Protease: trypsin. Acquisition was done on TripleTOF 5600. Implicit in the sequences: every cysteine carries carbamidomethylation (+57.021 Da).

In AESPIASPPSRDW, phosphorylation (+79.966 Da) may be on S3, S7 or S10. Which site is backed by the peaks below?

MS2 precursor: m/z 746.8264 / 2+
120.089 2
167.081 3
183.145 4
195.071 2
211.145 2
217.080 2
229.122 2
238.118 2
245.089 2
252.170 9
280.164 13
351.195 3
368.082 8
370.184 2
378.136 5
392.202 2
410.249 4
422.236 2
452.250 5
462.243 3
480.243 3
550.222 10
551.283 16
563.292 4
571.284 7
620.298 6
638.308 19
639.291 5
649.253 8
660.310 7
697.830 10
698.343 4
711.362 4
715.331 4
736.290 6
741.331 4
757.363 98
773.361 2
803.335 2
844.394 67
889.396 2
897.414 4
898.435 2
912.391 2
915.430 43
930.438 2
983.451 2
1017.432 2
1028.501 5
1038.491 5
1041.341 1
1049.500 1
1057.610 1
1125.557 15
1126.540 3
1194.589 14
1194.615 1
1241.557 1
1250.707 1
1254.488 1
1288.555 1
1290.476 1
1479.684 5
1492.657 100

S3 is the site: AES(+79.97)PIASPPSRDW. Localization to S3 is in line with y7 at 844.394, y8 at 915.430 and y10 at 1125.557; localization to S7 is not. Putting the modification on S3 matches y6 at 757.363, y7 at 844.394 and y8 at 915.430; putting it on S10 does not.

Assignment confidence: 99%
Peak labels: 757.363 = y6, 844.394 = y7, 915.430 = y8, 638.308 = b7-H3PO4, 551.283 = b6-H3PO4, 1125.557 = y10, 1194.589 = y11-H3PO4, 697.830 = prec-H3PO4^2, 649.253 = b6, 368.082 = b3, 660.310 = y5, 736.290 = b7, 1028.501 = y9, 563.292 = y10^2, 897.414 = y8-H2O, 480.243 = b5-H3PO4, 370.184 = y6-H2O^2, 211.145 = int(PI), 912.391 = b9-H2O, 1017.432 = b10, 1288.555 = b12